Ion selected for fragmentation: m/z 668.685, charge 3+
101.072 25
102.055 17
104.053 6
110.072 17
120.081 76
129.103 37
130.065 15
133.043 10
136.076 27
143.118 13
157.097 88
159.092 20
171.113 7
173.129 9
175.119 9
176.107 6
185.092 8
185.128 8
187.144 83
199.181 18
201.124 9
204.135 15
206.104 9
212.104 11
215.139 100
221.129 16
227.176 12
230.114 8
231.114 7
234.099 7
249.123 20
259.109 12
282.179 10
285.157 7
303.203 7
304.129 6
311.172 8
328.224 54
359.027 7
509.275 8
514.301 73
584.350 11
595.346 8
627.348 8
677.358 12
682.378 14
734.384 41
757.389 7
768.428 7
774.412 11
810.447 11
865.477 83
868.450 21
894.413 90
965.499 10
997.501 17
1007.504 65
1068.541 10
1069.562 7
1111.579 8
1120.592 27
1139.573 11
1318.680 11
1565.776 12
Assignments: 185.128 -> y_1 | 768.428 -> y_7 | 865.477 -> y_8 | 595.346 -> b_5 | 682.378 -> b_6 | 868.450 -> b_7 | 997.501 -> b_8 | 1068.541 -> b_9 | 1139.573 -> b_10 | 1111.579 -> a_10 | 102.055 -> Imm-E | 159.092 -> Imm-W
Hits:
1. R(+10.01)LESVSWEAAPGNLAEVR(+10.01) 90%
Molecular formula: C74[13C]12H138N18[15N]8O28; Share of listed intensity explained: 16%; Backbone bonds with an ion: 8 of 17; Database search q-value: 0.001; Protein: U3 small nucleolar ribonucleoprotein protein IMP3 (IMP3, A0A3Q2U8J0); Protein positions: 15-32; Protein's organism: Gallus gallus; Order not fixed by the main ion series: R1-V5, G12-V17

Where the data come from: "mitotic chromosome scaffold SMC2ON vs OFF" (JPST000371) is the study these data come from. organism=Gallus gallus. Conditions of this sample: material: mitotic chromosome scaffold; silac mix: SMC2 on versus SMC2 off. The enzyme used for digestion was trypsin. The peptides were measured on LTQ Orbitrap Velos.